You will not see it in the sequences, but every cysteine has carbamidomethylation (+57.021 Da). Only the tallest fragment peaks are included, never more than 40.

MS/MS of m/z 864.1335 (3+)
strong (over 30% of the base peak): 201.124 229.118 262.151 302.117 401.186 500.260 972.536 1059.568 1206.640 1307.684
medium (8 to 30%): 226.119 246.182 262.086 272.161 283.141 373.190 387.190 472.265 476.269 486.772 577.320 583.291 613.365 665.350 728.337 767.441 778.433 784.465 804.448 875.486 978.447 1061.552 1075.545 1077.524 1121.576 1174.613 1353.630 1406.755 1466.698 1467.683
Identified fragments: none
Peptide: no peptide assigned

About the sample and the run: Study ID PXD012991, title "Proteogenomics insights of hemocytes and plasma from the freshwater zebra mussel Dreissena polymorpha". Sample species: Dreissena polymorpha. Protease used: trypsin. For these measurements the instrument was Q Exactive.